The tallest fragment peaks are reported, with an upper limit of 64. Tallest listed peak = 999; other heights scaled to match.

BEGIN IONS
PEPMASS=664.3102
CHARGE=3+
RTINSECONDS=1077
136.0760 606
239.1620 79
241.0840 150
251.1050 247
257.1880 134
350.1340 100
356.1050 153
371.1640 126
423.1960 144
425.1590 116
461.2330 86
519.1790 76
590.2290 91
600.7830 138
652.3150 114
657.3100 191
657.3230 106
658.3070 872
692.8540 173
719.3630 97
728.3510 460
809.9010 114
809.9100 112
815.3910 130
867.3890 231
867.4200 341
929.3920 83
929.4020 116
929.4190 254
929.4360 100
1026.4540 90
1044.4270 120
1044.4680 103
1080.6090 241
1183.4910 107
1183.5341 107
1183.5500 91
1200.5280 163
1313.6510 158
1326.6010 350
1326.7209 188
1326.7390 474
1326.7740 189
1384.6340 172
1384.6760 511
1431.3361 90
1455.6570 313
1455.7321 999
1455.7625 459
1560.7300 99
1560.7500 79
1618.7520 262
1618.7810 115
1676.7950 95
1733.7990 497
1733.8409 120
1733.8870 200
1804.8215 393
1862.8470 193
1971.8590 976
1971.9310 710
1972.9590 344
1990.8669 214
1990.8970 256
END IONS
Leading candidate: QEDYAAIRDNYFRSGEG
Confidence: 99%
Modified residues: none | Elemental formula: C85H123N25O31 | Monoisotopic mass: 1989.8817 Da | Precursor mass error: +13.6 ppm | Intensity explained: 49% | Cleavages seen: 11 of 16 | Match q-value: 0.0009 | Measured neutral mass: 1989.909 Da | Residues whose order the peaks leave open: F12-G17
Assignments:
m/z 136.08: imm Y
m/z 241.08: b2-NH3
m/z 350.13: DYA internal
m/z 356.11: b3-NH3
m/z 519.18: b4-NH3
m/z 590.23: b5-NH3
m/z 600.78: y10(2+)
m/z 652.32: y6
m/z 657.31: y11(2+)
m/z 658.31: parent-H2O(3+)
m/z 692.85: y12(2+)
m/z 719.36: y13-H2O(2+)
m/z 728.35: y13(2+)
m/z 809.90: y14(2+)
m/z 815.39: y7
m/z 867.39: y15(2+)
m/z 929.42: y8
m/z 929.44: b8-H2O
m/z 1026.45: y9-H2O
m/z 1044.43: y9
m/z 1044.47: b9-H2O
m/z 1183.53: y10-NH3
m/z 1200.53: y10
m/z 1313.65: y11
m/z 1384.68: y12
m/z 1455.73: y13
m/z 1618.75: y14
m/z 1733.80: y15
m/z 1862.85: y16
m/z 1990.90: parent

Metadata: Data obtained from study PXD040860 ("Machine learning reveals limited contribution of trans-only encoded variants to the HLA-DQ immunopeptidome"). This sample is of Homo sapiens origin. Sample conditions: run type: fraction series; strain: IHW09063; material: HLA-homozygous B lymphoblastoid cells; medium: RPMI with 15% fetal bovine serum and sodium pyruvate; extract: HLA-DQ-bound peptides (SPVL3 antibody affinity eluate); fraction: RP-HPLC fraction 20. Digestion enzyme: none used. The instrument used was TripleTOF 5600.